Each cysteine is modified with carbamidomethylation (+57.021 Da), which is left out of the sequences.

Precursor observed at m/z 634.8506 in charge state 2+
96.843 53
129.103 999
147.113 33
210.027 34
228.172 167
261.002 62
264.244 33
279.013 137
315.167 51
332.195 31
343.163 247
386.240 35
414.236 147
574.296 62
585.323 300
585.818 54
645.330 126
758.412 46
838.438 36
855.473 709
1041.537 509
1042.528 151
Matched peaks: 129.103 = y1-18; 147.113 = y1; 228.172 = b2; 315.167 = y3-17; 332.195 = y3; 386.240 = a4; 414.236 = b4; 574.296 = y5; 585.323 = y11^2; 645.330 = y6; 758.412 = y7; 838.438 = y8-17; 855.473 = y8; 1041.537 = y10
Interpretation: VKGEPIANQNAK
Est. probability: 99%
Modifications: none
Monoisotopic mass: 1267.6884 Da
Precursor mass error: -1.4 ppm
Matched intensity: 81%
Backbone bonds with an ion: 8 of 11

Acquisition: Proteins were proteolysed with trypsin. Spectrometer: Q Exactive.